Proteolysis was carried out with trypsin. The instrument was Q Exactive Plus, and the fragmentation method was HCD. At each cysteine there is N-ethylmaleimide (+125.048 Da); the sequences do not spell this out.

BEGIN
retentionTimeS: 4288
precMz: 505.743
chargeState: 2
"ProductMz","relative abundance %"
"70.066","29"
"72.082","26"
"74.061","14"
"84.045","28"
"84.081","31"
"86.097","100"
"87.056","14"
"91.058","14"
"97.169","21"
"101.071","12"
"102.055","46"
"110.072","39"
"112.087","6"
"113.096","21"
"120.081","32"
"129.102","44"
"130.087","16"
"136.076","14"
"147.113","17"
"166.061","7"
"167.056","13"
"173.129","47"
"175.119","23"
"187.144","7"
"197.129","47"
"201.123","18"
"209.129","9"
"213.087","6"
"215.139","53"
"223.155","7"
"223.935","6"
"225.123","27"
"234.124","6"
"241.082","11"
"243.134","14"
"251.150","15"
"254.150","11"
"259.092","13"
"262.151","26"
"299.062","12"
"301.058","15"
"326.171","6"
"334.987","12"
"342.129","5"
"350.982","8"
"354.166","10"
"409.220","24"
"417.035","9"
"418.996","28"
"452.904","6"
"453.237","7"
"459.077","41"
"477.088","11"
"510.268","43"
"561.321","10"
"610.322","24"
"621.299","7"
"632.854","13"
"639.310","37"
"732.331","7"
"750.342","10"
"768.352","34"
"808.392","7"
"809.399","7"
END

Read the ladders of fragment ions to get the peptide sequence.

The neutral mass calculated from the precursor m/z 505.743 and charge 2+ is 1009.471 Da.

Stepping through the y ions from the C-terminus, beginning from water plus a proton (19.018):
y1 175.119: +156.101 = R
y2 262.151: +87.032 = S
y3 409.220: +147.069 = F
y4 510.268: +101.048 = T
y5 639.310: +129.042 = E
y6 768.352: +129.042 = E
From the final y ion to the whole peptide (MH+): 242.13 = a gap that fits E + L/I, or K + N (order open)

Together the steps give (242.13 Da)EETFSR, with each open stretch written as its mass.

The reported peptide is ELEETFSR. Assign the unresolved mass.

The gap of 242.13 is EL, calculated 242.127.
Peptide mass: 1009.472 Da (calculated).

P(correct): 99%
Ion assignments: 74.061: immonium T | 84.045: immonium E-H2O | 86.097: immonium L/I | 102.055: a1 | 112.087: immonium R-NH3 | 120.081: immonium F | 175.119: y1 | 215.139: a2 | 225.123: b2-H2O | 243.134: b2 | 262.151: y2 | 354.166: b3-H2O | 409.220: y3 | 510.268: y4 | 621.299: y5-H2O | 639.310: y5 | 750.342: y6-H2O | 768.352: y6